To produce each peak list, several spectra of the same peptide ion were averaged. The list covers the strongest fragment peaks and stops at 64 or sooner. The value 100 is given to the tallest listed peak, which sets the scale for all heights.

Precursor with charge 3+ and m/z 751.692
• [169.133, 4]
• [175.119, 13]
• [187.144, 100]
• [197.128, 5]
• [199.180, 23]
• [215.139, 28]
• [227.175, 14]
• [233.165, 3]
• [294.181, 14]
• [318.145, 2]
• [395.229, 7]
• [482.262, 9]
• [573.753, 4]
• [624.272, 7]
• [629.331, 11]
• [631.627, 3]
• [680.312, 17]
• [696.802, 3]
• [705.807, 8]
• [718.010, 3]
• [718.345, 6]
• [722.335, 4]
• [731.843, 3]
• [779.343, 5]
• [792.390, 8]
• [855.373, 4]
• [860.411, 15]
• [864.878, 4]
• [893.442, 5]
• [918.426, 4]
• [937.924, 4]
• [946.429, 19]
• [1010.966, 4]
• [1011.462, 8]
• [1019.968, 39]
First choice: TLFGDHERFEQTYFSTFK, very high, 99%
Elemental formula: C105H145N25O31 | Calculated monoisotopic mass: 2252.0538 Da | Explained intensity: 74%
Fragment assignments:
• [169.133, 4] (n/a)
• [175.119, 13] (n/a)
• [187.144, 100] (a2)
• [197.128, 5] (b2-18)
• [199.180, 23] (n/a)
• [215.139, 28] (b2)
• [227.175, 14] (n/a)
• [233.165, 3] (n/a)
• [294.181, 14] (y2)
• [318.145, 2] (n/a)
• [395.229, 7] (y3)
• [482.262, 9] (y4)
• [573.753, 4] (n/a)
• [624.272, 7] (n/a)
• [629.331, 11] (y5)
• [631.627, 3] (n/a)
• [680.312, 17] (y16^3)
• [696.802, 3] (n/a)
• [705.807, 8] (n/a)
• [718.010, 3] (y17^3)
• [718.345, 6] (y17^3 13C)
• [722.335, 4] (b12-18^2)
• [731.843, 3] (n/a)
• [779.343, 5] (n/a)
• [792.390, 8] (y6)
• [855.373, 4] (n/a)
• [860.411, 15] (y13^2)
• [864.878, 4] (n/a)
• [893.442, 5] (y7)
• [918.426, 4] (n/a)
• [937.924, 4] (y15-17^2)
• [946.429, 19] (y15^2)
• [1010.966, 4] (y16-18^2)
• [1011.462, 8] (y16-17^2)
• [1019.968, 39] (y16^2)

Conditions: Biological source: Escherichia coli. Fragmentation mode: HCD.